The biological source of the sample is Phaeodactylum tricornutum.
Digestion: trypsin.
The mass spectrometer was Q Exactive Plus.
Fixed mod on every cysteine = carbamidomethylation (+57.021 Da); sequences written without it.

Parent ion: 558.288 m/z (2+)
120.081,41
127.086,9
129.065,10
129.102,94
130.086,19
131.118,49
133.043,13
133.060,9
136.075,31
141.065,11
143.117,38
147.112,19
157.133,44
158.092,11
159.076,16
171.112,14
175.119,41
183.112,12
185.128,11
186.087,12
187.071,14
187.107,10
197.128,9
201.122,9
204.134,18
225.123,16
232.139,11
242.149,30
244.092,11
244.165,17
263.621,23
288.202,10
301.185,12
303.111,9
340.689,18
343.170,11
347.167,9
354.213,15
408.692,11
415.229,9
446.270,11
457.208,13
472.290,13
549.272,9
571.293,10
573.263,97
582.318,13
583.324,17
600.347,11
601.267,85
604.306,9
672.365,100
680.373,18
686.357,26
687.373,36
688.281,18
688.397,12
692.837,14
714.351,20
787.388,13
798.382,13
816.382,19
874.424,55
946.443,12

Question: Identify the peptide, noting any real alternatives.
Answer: LQSDPEASIR (0.99)

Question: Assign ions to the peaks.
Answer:
- y1-NH3, 158.092
- y1, 175.119
- b2-NH3, 225.123
- b2, 242.149
- y2, 288.202
- a3, 301.185
- y4, 446.270
- y6, 672.365
- y7, 787.388
- y8, 874.424

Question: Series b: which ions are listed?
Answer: b2.

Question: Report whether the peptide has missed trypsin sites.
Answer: None.